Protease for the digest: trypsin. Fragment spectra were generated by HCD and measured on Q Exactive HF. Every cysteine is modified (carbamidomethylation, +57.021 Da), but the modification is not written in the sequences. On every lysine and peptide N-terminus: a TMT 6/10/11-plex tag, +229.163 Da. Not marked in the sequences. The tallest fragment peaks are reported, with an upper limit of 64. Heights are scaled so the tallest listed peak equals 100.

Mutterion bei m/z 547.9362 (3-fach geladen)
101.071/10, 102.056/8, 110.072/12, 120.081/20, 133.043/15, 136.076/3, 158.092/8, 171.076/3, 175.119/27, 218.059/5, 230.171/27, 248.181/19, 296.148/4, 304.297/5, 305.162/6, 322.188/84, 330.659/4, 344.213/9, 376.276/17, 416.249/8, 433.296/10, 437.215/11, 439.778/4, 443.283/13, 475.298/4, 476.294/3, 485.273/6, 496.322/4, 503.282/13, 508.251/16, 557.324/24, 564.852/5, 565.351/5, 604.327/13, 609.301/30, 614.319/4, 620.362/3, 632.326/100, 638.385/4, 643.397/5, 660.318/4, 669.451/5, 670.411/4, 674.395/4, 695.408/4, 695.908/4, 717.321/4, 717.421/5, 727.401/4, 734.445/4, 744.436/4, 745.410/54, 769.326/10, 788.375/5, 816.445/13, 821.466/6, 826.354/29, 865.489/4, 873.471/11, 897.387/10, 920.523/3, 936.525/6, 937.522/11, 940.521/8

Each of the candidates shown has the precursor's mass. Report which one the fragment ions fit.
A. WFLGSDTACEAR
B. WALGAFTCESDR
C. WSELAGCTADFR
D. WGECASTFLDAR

The answer is C, WSELAGCTADFR. Matched b and y ions: 2 for A, 2 for B, 14 for C and 2 for D.

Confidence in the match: 0.99
Fragment assignments: [(102.056, "immonium E"), (120.081, "immonium F"), (133.043, "immonium C(cam)"), (158.092, "y1-NH3"), (175.119, "y1"), (218.059, "internal GC"), (230.171, "tag ion"), (296.148, "y5-H2O++"), (305.162, "y2-NH3"), (322.188, "y2"), (416.249, "b1"), (437.215, "y3"), (485.273, "b2-H2O"), (503.282, "b2"), (508.251, "y4"), (604.327, "a3"), (609.301, "y5"), (614.319, "b3-H2O"), (632.326, "b3"), (727.401, "b4-H2O"), (745.410, "b4"), (769.326, "y6"), (816.445, "b5"), (826.354, "y7"), (873.471, "b6"), (897.387, "y8")]